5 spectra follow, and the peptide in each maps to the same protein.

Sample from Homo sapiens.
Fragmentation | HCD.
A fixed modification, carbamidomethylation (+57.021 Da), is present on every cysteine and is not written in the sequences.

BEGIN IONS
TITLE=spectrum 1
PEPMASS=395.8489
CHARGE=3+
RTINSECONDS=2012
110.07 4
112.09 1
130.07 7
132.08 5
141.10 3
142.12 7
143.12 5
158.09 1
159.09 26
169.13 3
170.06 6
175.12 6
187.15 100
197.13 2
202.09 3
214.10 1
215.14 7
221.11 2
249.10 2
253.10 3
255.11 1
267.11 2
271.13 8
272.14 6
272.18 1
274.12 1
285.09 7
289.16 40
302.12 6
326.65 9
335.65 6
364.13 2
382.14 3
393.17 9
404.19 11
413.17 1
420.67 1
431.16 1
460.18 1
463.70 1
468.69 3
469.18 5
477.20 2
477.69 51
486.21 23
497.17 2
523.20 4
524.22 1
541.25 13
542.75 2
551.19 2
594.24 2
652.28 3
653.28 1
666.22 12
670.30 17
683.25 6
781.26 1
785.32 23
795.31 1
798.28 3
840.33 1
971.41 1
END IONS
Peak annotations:
- immonium H, 110.07
- immonium R-17, 112.09
- y1-17, 158.09
- immonium W, 159.09
- y1, 175.12
- a2, 187.15
- b2-18, 197.13
- b2, 215.14
- int. EH-18, 249.10
- int. HD, 253.10
- int. EH, 267.11
- y4^2, 271.13
- y2-17, 272.14
- int. WD-28, 274.12
- y2, 289.16
- int. WD, 302.12
- y5-18^2, 326.65
- y5^2, 335.65
- int. DEH-18, 364.13
- int. DEH, 382.14
- y6^2, 393.17
- y3, 404.19
- int. WDE, 431.16
- y7-18^2, 477.20
- y7-17^2, 477.69
- y7^2, 486.21
- int. DEHD, 497.17
- y4, 541.25
- y8^2, 542.75
- y5-18, 652.28
- y5, 670.30
- y6, 785.32
- y7, 971.41
Candidate sequences:
1. TIWDEHDNR	very strong

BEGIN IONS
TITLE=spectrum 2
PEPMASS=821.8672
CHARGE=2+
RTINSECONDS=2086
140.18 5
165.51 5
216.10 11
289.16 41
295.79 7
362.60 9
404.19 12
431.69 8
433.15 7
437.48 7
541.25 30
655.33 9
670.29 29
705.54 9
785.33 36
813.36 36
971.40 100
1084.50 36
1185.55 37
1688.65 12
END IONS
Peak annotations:
- b2, 216.10
- y2, 289.16
- y3, 404.19
- y4, 541.25
- y5, 670.29
- y6, 785.33
- precursor-17^2, 813.36
- y7, 971.40
- y8, 1084.50
- y9, 1185.55
Candidate sequences:
1. TNNQTIWDEHDNR	very strong

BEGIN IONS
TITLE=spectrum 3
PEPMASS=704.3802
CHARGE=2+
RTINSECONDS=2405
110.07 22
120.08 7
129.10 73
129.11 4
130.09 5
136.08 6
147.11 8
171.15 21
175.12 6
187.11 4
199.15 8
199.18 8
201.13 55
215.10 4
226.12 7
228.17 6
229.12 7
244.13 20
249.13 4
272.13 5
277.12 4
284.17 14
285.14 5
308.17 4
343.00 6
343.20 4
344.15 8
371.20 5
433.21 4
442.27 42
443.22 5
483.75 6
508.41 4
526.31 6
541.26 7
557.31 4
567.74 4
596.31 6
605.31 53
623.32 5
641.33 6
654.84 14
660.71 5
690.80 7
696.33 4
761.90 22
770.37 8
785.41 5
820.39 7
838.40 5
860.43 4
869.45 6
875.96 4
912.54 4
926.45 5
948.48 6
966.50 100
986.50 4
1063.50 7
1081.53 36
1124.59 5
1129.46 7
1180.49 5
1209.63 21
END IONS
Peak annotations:
- immonium H, 110.07
- y1-18, 129.10
- y1-17, 130.09
- y1, 147.11
- a2, 171.15
- b2, 199.15
- int. VE-28, 201.13
- int. VK, 228.17
- int. VE, 229.12
- int. KD, 244.13
- y2, 284.17
- int. VKD, 343.20
- int. VED, 344.15
- b4, 442.27
- y8^2, 483.75
- y4, 526.31
- y9^2, 541.26
- y10-18^2, 596.31
- y10^2, 605.31
- y5-18, 623.32
- y5, 641.33
- y11^2, 654.84
- y6, 770.37
- y7, 869.45
- y8-18, 948.48
- y8, 966.50
- y9-18, 1063.50
- y9, 1081.53
- b10, 1124.59
- y10, 1209.63
Candidate sequences:
1. VVKDPVEDELHK	very strong

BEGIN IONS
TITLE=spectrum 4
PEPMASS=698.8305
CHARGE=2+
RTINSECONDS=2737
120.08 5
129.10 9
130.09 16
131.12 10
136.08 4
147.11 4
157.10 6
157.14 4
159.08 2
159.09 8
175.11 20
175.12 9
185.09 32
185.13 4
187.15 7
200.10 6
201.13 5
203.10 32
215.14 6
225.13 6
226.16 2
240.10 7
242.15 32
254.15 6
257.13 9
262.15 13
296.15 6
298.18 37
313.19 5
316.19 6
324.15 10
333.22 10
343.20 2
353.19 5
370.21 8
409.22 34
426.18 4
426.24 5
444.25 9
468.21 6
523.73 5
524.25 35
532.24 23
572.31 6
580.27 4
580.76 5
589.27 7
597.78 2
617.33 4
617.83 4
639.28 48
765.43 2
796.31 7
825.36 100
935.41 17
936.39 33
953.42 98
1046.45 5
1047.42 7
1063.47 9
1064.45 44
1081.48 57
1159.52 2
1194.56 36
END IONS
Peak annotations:
- immonium F, 120.08
- immonium W, 159.09
- a2, 175.11
- y1, 175.12
- b2-18, 185.09
- int. TL-28, 187.15
- b2, 203.10
- int. TL, 215.14
- int. LQ, 242.15
- int. QQ, 257.13
- y2, 262.15
- b3-18, 298.18
- b3, 316.19
- int. TLQ, 343.20
- int. LQQ, 370.21
- y3, 409.22
- b4-18, 426.24
- b4, 444.25
- y7-18^2, 468.21
- y4, 524.25
- y8-18^2, 532.24
- b5, 572.31
- y9-17^2, 589.27
- y9^2, 597.78
- y5, 639.28
- y6, 825.36
- y7-18, 935.41
- y7-17, 936.39
- y7, 953.42
- y8-18, 1063.47
- y8-17, 1064.45
- y8, 1081.48
- y9, 1194.56
Candidate sequences:
1. TTLQQWDDFSR	very strong

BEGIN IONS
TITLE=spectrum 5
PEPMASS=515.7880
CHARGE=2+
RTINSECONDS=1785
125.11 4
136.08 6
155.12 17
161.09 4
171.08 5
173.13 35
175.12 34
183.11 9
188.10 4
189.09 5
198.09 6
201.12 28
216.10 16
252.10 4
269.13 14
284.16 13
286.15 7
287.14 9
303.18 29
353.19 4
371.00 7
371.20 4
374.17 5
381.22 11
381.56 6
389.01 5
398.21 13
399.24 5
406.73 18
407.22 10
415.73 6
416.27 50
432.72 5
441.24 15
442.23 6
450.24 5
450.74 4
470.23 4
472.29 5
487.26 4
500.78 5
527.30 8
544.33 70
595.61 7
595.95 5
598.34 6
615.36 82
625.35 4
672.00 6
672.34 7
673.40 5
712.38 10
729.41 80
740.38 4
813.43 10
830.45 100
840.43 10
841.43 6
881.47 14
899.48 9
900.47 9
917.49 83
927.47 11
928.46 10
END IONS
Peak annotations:
- int. ST-28, 161.09
- int. ST-18, 171.08
- a2, 173.13
- y1, 175.12
- b2-18, 183.11
- int. TN-28, 188.10
- int. ST, 189.09
- int. TN-18, 198.09
- b2, 201.12
- int. TN, 216.10
- int. TNA-18, 269.13
- b3-18, 284.16
- y2-17, 286.15
- int. TNA, 287.14
- y2, 303.18
- int. STNA, 374.17
- y3-17, 399.24
- y7-18^2, 406.73
- y7-17^2, 407.22
- y7^2, 415.73
- y3, 416.27
- y8-18^2, 450.24
- y8-17^2, 450.74
- b5-17, 470.23
- b5, 487.26
- y4-17, 527.30
- y4, 544.33
- y5-17, 598.34
- y5, 615.36
- y6-17, 712.38
- y6, 729.41
- y7-17, 813.43
- y7, 830.45
- y8-18, 899.48
- y8, 917.49
Candidate sequences:
1. LSTNAQLQR	very strong

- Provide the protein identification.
  Tektin-2 (TEKT2, Q9UIF3).

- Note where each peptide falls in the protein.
  LSTNAQLQR (24-32), TNNQTIWDEHDNR (49-61), TIWDEHDNR (53-61), VVKDPVEDELHK (128-139), TTLQQWDDFSR (213-223).

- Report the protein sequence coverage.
  In residues: 45 of 430, or 10%.